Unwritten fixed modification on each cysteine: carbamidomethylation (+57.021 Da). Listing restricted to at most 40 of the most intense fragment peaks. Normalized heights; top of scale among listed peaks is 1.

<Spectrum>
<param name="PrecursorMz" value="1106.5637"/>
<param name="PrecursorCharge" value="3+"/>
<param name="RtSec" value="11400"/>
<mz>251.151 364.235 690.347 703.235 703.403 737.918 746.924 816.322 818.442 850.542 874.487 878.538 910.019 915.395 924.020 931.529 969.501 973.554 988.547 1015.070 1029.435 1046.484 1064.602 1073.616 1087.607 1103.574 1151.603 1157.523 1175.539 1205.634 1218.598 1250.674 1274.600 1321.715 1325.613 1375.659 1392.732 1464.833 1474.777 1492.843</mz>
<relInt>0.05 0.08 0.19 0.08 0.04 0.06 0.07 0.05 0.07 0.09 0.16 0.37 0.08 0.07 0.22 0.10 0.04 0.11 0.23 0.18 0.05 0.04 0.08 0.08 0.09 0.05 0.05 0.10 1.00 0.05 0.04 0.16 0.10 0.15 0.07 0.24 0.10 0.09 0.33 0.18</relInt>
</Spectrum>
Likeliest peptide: LHLPALGCELTTM[+15.9949]SQEQAAYVGIKPEGPYK (90%)
Modified residues: oxidation on M13; Error: +6.7 ppm; Matched intensity: 22%; From protein: Adenosylhomocysteinase (TGRH88_044740, A0A7J6K055); Residues: 553-582; Protein's organism: Toxoplasma gondii
Peak assignments: 988.55 is y9+, 690.35 is y6+, 1250.67 is y11+, 1321.72 is y12+, 931.53 is y8+, 1087.61 is y10+, 364.24 is b3+, 818.44 is y7+, 1205.63 is b11+, 251.15 is b2+

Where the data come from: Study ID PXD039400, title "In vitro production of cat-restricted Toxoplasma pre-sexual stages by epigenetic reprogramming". The study's record names Homo sapiens and Toxoplasma gondii RH. Sample details: strain: RH AP2XII-1 mAID / AP2XI-2 mAID; material: infected human foreskin fibroblast cells; genotype: AP2XII-1 and AP2XI-2 conditional double knockdown (auxin-inducible degron); treatment: indole-3-acetic acid (AP2 depletion); time: 48 h; medium: DMEM with 10% fetal bovine serum. The proteins had been digested by trypsin. The instrument was Q Exactive HF.